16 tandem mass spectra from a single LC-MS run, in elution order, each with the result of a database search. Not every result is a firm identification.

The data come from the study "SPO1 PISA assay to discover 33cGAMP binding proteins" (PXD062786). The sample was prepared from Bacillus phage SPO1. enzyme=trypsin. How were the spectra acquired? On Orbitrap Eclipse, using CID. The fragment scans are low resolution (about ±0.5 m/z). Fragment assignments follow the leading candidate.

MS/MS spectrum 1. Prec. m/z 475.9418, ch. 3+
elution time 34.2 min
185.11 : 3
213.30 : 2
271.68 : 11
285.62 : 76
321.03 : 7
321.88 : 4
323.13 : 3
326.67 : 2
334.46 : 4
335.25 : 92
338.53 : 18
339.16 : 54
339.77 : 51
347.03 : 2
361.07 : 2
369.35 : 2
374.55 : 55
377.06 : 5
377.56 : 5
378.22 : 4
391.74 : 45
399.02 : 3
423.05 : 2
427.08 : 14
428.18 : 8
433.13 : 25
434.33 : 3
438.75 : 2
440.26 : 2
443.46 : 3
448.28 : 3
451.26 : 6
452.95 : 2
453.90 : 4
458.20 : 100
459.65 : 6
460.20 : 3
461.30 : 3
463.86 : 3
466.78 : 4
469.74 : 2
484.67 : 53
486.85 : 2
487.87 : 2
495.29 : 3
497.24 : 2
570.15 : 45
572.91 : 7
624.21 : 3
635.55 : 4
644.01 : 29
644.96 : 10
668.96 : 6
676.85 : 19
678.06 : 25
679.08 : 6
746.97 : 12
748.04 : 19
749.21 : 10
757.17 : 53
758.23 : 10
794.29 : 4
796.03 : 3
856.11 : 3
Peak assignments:
y3	361.07
y4	458.20
y6	644.01
y7	757.17
y9^2	497.24
b1	433.13
b2	570.15
b2^2	285.62
b3^2	335.25
b4^2	391.74
b5^2	427.08
b6^2	484.67
y6 iso1	644.96
y7 iso1	758.23
Sequence: [+304.2071]-QHVIADPSVR
Estimated confidence: 99%
Precursor mass error: -1.7 ppm; Matched intensity: 57%; Observed mass: 1424.804 Da; Cleavage: one end was not made by the enzyme; Stretches of unproven order: S8-R10

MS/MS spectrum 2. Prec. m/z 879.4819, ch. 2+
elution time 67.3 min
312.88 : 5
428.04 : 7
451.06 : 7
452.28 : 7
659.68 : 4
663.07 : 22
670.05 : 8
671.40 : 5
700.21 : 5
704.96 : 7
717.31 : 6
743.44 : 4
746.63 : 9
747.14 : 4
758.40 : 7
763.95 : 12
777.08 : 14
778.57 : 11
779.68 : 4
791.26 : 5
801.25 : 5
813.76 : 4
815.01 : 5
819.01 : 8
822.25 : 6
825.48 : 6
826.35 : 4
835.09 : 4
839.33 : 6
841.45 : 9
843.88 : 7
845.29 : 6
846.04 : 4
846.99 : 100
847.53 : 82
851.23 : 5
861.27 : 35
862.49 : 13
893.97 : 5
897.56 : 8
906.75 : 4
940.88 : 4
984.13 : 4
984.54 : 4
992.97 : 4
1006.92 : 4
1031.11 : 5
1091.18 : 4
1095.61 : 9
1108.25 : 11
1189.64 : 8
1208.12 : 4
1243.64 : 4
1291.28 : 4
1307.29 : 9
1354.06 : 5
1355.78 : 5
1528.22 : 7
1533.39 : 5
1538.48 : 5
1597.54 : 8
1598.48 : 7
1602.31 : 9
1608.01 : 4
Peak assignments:
y1	451.06
y3	663.07
y4	777.08
y7	1108.25
b9	1307.29
y7-NH3	1091.18
Sequence: [+304.2071]-VM[+15.9949]VTTENPDK[+304.2071]
Estimated confidence: 60%
Observed mass: 1756.949 Da

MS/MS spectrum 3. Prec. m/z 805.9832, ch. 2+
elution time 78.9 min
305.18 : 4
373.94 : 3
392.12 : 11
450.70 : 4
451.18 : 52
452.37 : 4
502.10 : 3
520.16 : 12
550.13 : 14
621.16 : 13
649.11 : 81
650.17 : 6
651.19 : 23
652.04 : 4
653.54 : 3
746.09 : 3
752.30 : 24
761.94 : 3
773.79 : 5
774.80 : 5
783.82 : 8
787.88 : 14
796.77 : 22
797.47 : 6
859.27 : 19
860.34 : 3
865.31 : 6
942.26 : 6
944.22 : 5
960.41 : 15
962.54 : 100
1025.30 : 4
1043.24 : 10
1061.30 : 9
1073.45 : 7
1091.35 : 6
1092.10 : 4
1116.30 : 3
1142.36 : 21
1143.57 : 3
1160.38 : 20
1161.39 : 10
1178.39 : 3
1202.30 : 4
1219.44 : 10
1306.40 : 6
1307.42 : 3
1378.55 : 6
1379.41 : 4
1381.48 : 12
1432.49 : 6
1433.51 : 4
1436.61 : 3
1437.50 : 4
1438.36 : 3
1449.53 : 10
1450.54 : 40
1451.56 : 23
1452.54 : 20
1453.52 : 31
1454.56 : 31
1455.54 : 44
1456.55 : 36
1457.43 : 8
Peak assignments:
y1	451.18
y2	550.13
y3	651.19
y4	752.30
y5	865.31
y6	962.54
y8	1219.44
b1	392.12
b2	520.16
b3	649.11
b4	746.09
b5	859.27
b6	960.41
b7	1061.30
b8	1160.38
y7-H2O	1073.45
b2-H2O	502.10
b6-H2O	942.26
b8-H2O	1142.36
a3	621.16
prec-H2O^2	796.77
y1 iso1	452.37
b3 iso1	650.17
y3 iso1	652.04
b5 iso1	860.34
b8 iso1	1161.39
Sequence: [+304.2071]-SQEPLTTVK[+304.2071]
Estimated confidence: 99%
Precursor mass error: -1.1 ppm; Matched intensity: 56%; Observed mass: 1609.952 Da; Cleavage: one end was not made by the enzyme; Stretches of unproven order: none

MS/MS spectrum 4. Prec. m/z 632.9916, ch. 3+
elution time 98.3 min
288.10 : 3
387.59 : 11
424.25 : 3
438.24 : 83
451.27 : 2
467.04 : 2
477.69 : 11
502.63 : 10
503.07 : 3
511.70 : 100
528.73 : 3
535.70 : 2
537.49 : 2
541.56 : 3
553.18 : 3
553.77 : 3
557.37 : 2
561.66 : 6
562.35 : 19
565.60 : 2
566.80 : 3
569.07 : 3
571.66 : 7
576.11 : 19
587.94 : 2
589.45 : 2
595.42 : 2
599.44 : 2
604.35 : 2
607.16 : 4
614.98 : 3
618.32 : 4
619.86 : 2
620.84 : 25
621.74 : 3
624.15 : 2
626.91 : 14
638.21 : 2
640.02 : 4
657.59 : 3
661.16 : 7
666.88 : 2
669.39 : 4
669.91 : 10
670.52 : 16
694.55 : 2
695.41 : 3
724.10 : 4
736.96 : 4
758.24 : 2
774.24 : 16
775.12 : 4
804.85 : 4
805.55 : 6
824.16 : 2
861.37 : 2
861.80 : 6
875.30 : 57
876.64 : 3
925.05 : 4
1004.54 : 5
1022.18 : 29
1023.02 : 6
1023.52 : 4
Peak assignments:
y2	288.10
y7	824.16
y9	1022.18
y9^2	511.70
y10^2	562.35
b4	661.16
b5	774.24
b5^2	387.59
b6	875.30
b6^2	438.24
y9-H2O^2	502.63
b7-H2O^2	477.69
a3	576.11
prec-H2O^3	626.91
b5 iso1	775.12
y9 iso1	1023.02
Sequence: [+304.2071]-ADLGLTPTSDGNM[+31.9898]IR
Estimated confidence: 90%
Precursor mass error: -2.8 ppm; Matched intensity: 67%; Observed mass: 1895.953 Da; Stretches of unproven order: A1-G4, P7-T8, S9-M13, I14-R15

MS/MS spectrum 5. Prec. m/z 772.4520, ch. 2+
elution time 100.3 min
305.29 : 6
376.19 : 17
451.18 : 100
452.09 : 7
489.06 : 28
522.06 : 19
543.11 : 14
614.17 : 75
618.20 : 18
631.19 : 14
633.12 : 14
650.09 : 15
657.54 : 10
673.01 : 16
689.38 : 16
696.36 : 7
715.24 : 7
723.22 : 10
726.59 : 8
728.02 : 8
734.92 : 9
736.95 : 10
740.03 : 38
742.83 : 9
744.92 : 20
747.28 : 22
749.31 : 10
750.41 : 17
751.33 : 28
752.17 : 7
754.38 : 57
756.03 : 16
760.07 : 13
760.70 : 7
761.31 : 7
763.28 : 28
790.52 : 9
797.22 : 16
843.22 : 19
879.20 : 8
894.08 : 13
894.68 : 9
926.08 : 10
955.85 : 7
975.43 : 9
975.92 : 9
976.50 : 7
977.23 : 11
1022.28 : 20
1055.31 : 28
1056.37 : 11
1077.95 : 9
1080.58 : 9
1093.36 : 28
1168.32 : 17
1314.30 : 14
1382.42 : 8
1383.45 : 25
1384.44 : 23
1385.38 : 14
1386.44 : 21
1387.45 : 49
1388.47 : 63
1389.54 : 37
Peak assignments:
y1	451.18
y2	522.06
y3	650.09
y4	797.22
y5	926.08
y6	1055.31
y7	1168.32
b1	376.19
b2	489.06
b3	618.20
b4	747.28
b5	894.08
b6	1022.28
b7	1093.36
y3-NH3	633.12
prec-H2O^2	763.28
y1 iso1	452.09
y6 iso1	1056.37
Sequence: [+304.2071]-AIEEFQAK[+304.2071]
Estimated confidence: 99%
Precursor mass error: -0.5 ppm; Matched intensity: 34%; Observed mass: 1542.889 Da; Cleavage: one end was not made by the enzyme; Stretches of unproven order: none

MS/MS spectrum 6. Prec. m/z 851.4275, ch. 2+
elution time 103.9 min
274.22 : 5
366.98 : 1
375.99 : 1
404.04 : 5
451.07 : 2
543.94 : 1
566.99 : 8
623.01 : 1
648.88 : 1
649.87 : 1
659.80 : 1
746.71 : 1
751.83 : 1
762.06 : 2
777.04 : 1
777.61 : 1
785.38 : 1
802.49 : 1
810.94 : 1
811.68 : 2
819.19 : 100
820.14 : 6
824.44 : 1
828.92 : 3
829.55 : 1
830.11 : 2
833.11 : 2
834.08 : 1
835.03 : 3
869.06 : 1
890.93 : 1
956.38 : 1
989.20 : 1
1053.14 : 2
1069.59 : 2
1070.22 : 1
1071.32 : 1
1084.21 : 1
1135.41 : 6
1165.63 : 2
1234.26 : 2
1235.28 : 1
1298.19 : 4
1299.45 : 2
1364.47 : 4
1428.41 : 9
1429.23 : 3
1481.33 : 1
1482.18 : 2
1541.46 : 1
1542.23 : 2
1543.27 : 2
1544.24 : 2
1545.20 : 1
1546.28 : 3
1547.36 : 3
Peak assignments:
y2	274.22
y9	1135.41
y10	1298.19
b1	404.04
b2	566.99
b9	1428.41
b9 iso1	1429.23
Sequence: [+304.2071]-VYPM[+15.9949]EIPM[+31.9898]DVR
Estimated confidence: 85%
Precursor mass error: -2.0 ppm; Matched intensity: 18%; Observed mass: 1700.840 Da; Stretches of unproven order: P3-D9, V10-R11

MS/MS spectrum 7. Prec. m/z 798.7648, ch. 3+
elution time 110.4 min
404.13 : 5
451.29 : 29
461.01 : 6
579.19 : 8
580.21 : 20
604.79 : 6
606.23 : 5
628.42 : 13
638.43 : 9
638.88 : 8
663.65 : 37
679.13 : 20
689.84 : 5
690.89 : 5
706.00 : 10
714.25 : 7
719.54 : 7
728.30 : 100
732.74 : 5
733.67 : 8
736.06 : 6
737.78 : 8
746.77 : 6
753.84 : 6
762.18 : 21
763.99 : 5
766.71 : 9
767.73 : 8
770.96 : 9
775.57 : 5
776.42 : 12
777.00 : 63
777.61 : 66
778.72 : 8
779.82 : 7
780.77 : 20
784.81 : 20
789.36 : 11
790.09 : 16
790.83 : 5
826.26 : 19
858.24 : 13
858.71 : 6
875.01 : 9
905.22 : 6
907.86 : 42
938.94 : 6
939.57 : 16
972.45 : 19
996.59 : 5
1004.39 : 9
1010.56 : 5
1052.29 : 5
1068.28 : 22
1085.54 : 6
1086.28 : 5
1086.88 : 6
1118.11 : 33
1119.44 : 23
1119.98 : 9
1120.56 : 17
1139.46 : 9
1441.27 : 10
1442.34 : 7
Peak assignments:
y1	451.29
y2	580.21
y3	679.13
y4	826.26
y5	939.57
y6	1068.28
y7	1139.46
y8^2	638.43
b1	404.13
b2	461.01
b5	790.09
b8	1118.11
b9^2	628.42
b10^2	663.65
b11^2	728.30
b12^2	784.81
b13^2	858.24
b14^2	907.86
b15^2	972.45
a5	762.18
Sequence: [+304.2071]-VGLTDEAQHAEIM[+15.9949]VEK[+304.2071]
Estimated confidence: 99%
Precursor mass error: -1.3 ppm; Matched intensity: 50%; Observed mass: 2393.273 Da; Cleavage: one end was not made by the enzyme; Stretches of unproven order: L3-D5, E6-Q8

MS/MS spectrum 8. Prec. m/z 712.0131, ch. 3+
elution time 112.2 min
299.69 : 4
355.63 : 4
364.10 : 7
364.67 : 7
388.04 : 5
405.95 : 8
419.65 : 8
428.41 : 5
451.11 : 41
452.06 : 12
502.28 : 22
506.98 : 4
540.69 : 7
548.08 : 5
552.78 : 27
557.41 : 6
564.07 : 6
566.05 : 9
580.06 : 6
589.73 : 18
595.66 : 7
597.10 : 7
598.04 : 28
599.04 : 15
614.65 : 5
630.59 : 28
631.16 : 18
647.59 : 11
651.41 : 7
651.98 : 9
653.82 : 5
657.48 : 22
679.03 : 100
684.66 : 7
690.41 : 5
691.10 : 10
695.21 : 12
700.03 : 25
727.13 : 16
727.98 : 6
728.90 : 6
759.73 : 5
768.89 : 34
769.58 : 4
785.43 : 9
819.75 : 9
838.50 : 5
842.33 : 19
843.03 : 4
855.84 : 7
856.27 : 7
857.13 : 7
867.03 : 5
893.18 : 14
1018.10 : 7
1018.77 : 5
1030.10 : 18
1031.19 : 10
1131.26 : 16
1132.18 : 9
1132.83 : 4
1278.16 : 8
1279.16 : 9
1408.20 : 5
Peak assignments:
y1	451.11
y2	598.04
y2^2	299.69
y3	727.13
y3^2	364.10
y4	856.27
y4^2	428.41
y5^2	502.28
y6^2	552.78
b2	580.06
b7	1131.26
b7^2	566.05
b10^2	768.89
b11^2	842.33
b8-H2O^2	630.59
b10-H2O^2	759.73
b3 or b9-H2O^2	695.21
y3 iso1	727.98
b7 iso1	1132.18
Sequence: [+304.2071]-FQDN[+0.9840]GYTFEEM[+15.9949]K[+304.2071]
Estimated confidence: 95%
Precursor mass error: -2.2 ppm; Matched intensity: 39%; Observed mass: 2133.017 Da; Stretches of unproven order: F1-Q2, D3-Y6

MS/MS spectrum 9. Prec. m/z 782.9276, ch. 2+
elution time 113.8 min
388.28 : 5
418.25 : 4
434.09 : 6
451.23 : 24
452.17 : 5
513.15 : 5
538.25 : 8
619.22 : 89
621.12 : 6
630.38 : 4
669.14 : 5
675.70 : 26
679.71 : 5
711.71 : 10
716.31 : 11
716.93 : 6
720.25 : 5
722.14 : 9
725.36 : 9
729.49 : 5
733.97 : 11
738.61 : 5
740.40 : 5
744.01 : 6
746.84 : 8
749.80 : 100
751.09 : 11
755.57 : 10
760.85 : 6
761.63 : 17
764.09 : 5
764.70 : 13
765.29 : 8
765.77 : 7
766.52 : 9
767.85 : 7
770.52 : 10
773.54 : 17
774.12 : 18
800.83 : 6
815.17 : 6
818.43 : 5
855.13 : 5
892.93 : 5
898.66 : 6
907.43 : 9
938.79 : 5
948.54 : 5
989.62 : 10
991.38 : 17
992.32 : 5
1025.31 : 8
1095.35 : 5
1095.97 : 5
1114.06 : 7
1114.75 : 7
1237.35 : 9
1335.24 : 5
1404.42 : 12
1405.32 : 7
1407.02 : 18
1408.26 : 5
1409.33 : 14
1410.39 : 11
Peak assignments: no assignments
Sequence: unassigned
Observed mass: 1563.841 Da

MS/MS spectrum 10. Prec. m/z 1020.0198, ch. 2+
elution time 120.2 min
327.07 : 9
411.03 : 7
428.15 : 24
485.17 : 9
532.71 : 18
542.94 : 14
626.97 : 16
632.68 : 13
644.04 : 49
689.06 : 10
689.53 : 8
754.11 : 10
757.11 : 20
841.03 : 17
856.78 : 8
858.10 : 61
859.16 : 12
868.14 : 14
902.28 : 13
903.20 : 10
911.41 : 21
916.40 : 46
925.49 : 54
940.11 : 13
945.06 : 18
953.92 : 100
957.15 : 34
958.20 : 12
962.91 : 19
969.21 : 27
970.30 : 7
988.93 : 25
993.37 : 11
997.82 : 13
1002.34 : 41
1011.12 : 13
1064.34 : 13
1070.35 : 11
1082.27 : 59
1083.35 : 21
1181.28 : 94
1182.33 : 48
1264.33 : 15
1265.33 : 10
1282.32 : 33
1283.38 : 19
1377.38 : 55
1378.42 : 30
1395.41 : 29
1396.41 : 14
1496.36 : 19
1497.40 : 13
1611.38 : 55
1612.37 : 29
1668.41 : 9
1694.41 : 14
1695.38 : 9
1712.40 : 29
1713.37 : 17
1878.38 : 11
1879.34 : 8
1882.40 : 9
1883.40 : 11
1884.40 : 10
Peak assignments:
y3	327.07
y5	542.94
y6	644.04
y7	757.11
y8	858.10
y9	957.15
y10	1070.35
b4	754.11
b5	868.14
b6	969.21
b7	1082.27
b8	1181.28
b9	1282.32
b10	1395.41
b11	1496.36
b12	1611.38
b13	1712.40
b14^2	925.49
b15^2	953.92
y4-NH3	411.03
y6-NH3	626.97
y8-NH3	841.03
y9-NH3	940.11
b7-H2O	1064.34
b9-H2O	1264.33
b10-H2O	1377.38
y8 iso1	859.16
y9 iso1	958.20
b6 iso1	970.30
b7 iso1	1083.35
b8 iso1	1182.33
b9 iso1	1283.38
b10 iso1	1396.41
b11 iso1	1497.40
b12 iso1	1612.37
b13 iso1	1713.37
Sequence: [+304.2071]-STFNNTIVTITDTHGN
Estimated confidence: 99%
Precursor mass error: -2.0 ppm; Matched intensity: 70%; Observed mass: 2038.025 Da; Cleavage: one end was not made by the enzyme; Stretches of unproven order: S1-N4

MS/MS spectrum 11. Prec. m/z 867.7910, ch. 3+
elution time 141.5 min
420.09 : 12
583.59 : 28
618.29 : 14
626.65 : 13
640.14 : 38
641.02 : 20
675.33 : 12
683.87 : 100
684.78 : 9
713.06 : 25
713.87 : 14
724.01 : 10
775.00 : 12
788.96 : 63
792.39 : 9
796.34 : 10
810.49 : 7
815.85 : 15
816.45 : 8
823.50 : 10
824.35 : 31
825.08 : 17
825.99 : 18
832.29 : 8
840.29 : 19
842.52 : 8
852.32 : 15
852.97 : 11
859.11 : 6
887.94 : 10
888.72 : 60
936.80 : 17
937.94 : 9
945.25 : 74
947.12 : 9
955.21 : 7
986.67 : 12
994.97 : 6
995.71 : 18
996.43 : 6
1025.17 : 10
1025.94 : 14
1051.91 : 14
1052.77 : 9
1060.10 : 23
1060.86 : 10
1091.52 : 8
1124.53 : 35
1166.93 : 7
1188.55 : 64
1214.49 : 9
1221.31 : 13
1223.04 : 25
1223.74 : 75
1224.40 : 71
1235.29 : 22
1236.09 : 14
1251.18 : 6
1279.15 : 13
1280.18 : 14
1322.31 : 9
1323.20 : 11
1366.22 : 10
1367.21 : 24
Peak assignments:
y6	713.06
y7	825.99
y9	1025.17
y11	1235.29
y11^2	618.29
y12	1322.31
y16^2	832.29
y20^2	1091.52
b1	420.09
b8^2	583.59
b9^2	640.14
b10^2	683.87
b12^2	788.96
b13^2	824.35
b14^2	888.72
b15^2	945.25
b16^2	995.71
b17^2	1060.10
b18^2	1124.53
b19^2	1188.55
b20^2	1223.74
b20-H2O^2	1214.49
y6 iso1	713.87
Sequence: [+304.2071]-DRYEAIGGISPLAQITEQQAH
Estimated confidence: 99%
Precursor mass error: -0.3 ppm; Matched intensity: 58%; Observed mass: 2600.351 Da; Cleavage: one end was not made by the enzyme; Stretches of unproven order: R2-A5, I6-G8, P11-L12

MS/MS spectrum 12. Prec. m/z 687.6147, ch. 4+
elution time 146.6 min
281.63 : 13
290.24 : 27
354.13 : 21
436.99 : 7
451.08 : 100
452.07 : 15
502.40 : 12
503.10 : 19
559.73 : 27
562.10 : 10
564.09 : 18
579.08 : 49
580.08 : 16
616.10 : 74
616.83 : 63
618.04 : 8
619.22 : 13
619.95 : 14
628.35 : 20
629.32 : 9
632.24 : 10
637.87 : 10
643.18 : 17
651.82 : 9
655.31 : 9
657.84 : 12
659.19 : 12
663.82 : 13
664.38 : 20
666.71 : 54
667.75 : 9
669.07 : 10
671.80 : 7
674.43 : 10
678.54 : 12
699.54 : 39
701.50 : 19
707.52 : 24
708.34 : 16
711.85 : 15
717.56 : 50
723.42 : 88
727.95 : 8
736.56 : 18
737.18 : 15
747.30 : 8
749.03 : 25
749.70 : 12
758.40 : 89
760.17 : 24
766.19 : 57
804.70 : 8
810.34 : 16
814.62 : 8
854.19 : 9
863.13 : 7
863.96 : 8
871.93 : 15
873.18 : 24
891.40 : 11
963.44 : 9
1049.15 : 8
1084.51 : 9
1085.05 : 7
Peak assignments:
y1	451.08
y2	579.08
y2^2	290.24
y4^2	354.13
y10^2	664.38
y12^2	758.40
y13^2	814.62
y14^2	871.93
b4	747.30
b6	891.40
b10^2	666.71
b13^2	810.34
b18^2	1049.15
b19^2	1084.51
y3-H2O	632.24
b10-H2O^2	657.84
y11^2 or y4	707.52
y1 iso1	452.07
y2 iso1	580.08
Sequence: [+304.2071]-ILSESGLNITSAESM[+15.9949]ADGAQK[+304.2071] at M+1
Estimated confidence: 99%
Matched intensity: 37%; Observed mass: 2746.430 Da (M+1 peak); Stretches of unproven order: I1-E4, S5-G6, A12-E13, S14-D17

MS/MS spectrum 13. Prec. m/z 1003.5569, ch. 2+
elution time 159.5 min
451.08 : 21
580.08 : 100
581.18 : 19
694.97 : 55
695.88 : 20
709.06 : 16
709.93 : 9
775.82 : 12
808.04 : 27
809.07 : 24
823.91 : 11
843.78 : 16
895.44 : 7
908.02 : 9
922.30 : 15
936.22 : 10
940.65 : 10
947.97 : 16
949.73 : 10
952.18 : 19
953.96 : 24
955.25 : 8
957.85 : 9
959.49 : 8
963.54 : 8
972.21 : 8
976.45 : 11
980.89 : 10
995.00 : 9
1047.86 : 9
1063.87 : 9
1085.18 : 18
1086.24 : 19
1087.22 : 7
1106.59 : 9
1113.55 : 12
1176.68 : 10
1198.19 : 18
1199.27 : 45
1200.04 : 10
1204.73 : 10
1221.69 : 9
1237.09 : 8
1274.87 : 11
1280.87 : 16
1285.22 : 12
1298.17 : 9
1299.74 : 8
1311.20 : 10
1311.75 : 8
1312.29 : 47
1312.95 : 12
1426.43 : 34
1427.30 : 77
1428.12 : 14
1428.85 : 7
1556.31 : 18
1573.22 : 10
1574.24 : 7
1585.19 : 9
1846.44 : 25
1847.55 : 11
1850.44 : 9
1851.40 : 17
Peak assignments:
y1	451.08
y3	694.97
y4	808.04
y9	1426.43
b3	709.06
b6	1085.18
b7	1198.19
y2 or b2	580.08
y3 iso1	695.88
b3 iso1	709.93
Sequence: [+304.2071]-QFETFQILN[+0.9840]EK[+304.2071]
Estimated confidence: 85%
Precursor mass error: -1.2 ppm; Matched intensity: 29%; Observed mass: 2005.099 Da; Stretches of unproven order: Q1-F2, T4-Q6, N9-E10

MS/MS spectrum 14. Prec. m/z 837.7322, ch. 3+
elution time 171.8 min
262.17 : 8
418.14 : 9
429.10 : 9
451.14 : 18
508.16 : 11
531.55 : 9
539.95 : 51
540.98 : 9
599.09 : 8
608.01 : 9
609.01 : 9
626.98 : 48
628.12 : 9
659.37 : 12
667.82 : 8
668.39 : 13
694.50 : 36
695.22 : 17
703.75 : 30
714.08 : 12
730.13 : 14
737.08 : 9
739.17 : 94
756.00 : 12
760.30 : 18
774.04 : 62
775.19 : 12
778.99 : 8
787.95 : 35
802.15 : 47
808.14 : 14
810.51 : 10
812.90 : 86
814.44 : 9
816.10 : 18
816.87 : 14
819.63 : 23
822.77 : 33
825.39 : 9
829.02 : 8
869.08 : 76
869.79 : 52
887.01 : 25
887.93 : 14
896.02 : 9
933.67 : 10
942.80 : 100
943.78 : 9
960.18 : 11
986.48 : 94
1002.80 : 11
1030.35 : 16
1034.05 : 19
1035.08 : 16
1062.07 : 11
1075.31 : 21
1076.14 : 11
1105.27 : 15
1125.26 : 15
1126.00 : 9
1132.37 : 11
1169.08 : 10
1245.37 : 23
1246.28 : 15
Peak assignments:
y4	539.95
y5	626.98
y6	774.04
y9	1105.27
y18^2	1002.80
b3	608.01
b10^2	668.39
b11^2	703.75
b12^2	739.17
b13^2	812.90
b14^2	869.08
b15^2	942.80
b16^2	986.48
b18^2	1125.26
b19^2	1169.08
y5-H2O	609.01
b12-H2O^2	730.13
y4 iso1	540.98
y5 iso1	628.12
y6 iso1	775.19
Sequence: [+304.2071]-TTTPEEVGDTAAFLFSDM[+31.9898]SR
Estimated confidence: 85%
Precursor mass error: -2.4 ppm; Matched intensity: 52%; Observed mass: 2510.175 Da; Stretches of unproven order: T1-T2, P4-T10, D17-M18

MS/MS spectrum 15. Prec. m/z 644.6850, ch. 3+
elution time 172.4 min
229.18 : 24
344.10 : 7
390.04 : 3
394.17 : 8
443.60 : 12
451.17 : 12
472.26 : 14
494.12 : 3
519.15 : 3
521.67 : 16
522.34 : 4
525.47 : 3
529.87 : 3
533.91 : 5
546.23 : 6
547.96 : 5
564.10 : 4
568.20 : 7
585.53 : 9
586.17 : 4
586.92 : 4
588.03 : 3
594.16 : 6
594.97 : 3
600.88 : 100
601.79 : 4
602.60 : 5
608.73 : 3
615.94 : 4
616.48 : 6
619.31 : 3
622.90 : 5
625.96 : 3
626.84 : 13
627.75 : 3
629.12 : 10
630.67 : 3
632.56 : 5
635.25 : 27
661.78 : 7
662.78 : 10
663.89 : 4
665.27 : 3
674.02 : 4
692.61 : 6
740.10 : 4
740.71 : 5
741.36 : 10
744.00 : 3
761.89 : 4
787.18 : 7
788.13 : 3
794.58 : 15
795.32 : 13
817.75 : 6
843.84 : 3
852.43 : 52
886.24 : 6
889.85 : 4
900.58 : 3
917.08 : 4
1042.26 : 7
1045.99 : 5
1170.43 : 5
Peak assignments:
y3	344.10
y5	547.96
y6	662.78
b3	546.23
b5	674.02
b6	787.18
b6^2	394.17
b7	886.24
b7^2	443.60
b8^2	472.26
b9	1042.26
b9^2	521.67
b10	1170.43
b10^2	585.53
b11^2	635.25
b14^2	794.58
b15^2	852.43
b16^3	600.88
y7-H2O	744.00
b11-NH3^2 or b11-H2O^2	626.84
y6 iso1	663.89
b6 iso1	788.13
Sequence: [+304.2071]-AVAAGIVGVQVDGM[+15.9949]DPL
Estimated confidence: 90%
Precursor mass error: -1.4 ppm; Matched intensity: 60%; Observed mass: 1931.033 Da; Cleavage: one end was not made by the enzyme; Stretches of unproven order: A1-A3, A4-G5, G13-M14

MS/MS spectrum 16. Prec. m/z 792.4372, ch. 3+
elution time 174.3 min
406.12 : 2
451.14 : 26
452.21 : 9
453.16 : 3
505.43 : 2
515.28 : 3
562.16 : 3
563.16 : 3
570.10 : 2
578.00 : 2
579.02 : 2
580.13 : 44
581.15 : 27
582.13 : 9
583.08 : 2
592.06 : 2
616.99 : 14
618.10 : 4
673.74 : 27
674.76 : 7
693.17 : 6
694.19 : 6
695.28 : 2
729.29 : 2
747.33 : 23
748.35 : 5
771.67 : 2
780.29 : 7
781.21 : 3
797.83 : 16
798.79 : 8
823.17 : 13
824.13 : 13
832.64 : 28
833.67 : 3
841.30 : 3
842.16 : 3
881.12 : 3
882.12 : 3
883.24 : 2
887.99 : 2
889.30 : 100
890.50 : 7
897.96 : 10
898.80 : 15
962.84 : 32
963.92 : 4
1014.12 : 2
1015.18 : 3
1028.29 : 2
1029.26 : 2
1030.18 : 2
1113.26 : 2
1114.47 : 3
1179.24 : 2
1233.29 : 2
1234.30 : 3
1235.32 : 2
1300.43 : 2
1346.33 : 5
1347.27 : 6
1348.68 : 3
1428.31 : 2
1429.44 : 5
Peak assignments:
y1	451.14
y2	580.13
y3	693.17
y4	780.29
b3	592.06
b9^2	616.99
b10^2	673.74
b11^2	747.33
b12^2	797.83
b14^2	897.96
y2-H2O	562.16
a6	889.30
y1 iso1	452.21
y4 iso1	781.21
Sequence: [+304.2071]-SLSPLDEDAIFTSLEK[+304.2071] at M+2
Estimated confidence: 85%
Matched intensity: 52%; Observed mass: 2374.290 Da (M+2 peak); Stretches of unproven order: S1-S3, P4-A9